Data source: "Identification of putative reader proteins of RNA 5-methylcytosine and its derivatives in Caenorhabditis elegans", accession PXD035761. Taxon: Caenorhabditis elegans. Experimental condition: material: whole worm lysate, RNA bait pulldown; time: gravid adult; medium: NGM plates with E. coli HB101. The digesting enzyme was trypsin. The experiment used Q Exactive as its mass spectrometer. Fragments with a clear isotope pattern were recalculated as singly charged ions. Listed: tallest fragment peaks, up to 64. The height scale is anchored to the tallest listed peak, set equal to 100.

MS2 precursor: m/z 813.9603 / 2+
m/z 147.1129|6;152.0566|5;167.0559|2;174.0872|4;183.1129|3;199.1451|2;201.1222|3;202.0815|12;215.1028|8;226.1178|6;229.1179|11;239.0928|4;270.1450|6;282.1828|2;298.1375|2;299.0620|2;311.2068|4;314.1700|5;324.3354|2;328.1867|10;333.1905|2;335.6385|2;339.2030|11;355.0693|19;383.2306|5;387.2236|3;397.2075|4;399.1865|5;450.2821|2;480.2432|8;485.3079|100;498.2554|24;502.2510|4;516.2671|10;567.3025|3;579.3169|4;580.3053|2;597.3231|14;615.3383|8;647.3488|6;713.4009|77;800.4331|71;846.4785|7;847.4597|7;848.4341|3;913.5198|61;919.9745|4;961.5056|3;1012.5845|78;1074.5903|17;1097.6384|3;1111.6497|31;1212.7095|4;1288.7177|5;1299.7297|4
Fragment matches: {"y1": 147.1129, "y5": 485.3079, "y7": 713.4009, "y8": 800.4331, "y9": 913.5198, "y10": 1012.5845, "y11": 1111.6497, "y12": 1212.7095, "y13": 1299.7297, "b2": 215.1028, "b3": 328.1867, "b5": 516.2671, "b6": 615.3383, "b4-H2O": 397.2075, "b5-H2O": 498.2554, "b6-H2O": 597.3231, "LS-H2O internal": 183.1129, "VV internal": 199.1451, "LS internal": 201.1222, "PGA internal": 226.1178, "DL internal": 229.1179, "PGAI internal": 339.2030, "STVV internal": 387.2236}
Candidates:
1. VDLSTVVLSPMPGAIK | high, 99%
Mods: none; Theoretical neutral mass: 1625.9062 Da; Error: -0.1 ppm; Intensity explained: 77%; Backbone bonds with an ion: 10 of 15; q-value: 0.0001; Protein match: Propionyl-CoA carboxylase alpha chain, mitochondrial (pcca-1, Q19842); Taxon: Caenorhabditis elegans; Observed mass: 1625.906 Da